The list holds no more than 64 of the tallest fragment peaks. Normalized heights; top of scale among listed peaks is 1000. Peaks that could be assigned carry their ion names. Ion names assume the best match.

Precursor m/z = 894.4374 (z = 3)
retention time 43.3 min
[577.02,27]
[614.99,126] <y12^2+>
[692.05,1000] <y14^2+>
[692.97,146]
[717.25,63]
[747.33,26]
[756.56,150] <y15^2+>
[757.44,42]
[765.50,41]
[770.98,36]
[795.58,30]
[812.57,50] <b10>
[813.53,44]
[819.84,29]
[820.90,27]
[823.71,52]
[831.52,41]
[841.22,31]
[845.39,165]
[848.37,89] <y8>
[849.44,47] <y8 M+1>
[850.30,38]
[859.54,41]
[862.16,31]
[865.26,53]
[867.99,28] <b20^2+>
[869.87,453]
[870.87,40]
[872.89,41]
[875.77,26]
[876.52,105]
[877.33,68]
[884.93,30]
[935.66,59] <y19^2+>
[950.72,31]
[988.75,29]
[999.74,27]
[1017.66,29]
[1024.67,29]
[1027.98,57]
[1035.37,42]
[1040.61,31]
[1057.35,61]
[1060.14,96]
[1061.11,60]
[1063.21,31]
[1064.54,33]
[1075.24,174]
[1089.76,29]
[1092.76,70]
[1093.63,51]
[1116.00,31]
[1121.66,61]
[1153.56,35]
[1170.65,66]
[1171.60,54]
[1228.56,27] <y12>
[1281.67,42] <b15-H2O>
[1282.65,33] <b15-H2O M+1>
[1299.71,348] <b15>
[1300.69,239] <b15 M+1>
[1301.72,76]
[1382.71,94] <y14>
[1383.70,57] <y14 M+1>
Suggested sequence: VAGGGVTAAQGSTLEPGPPSVADDAVDSR
Conf.: high
Modified residues: none; Formula: C111H181N33O44; Explained intensity: 45%; Backbone bonds with an ion: 6 of 28; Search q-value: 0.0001

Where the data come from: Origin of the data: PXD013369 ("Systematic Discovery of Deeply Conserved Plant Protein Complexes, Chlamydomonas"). Sample organism: Chlamydomonas reinhardtii. Sample details: run type: fraction series; material: whole cells; fraction: 50. The proteins underwent trypsin digestion. The technique used to fragment the peptides was CID. Fragment tolerance: 0.5 m/z.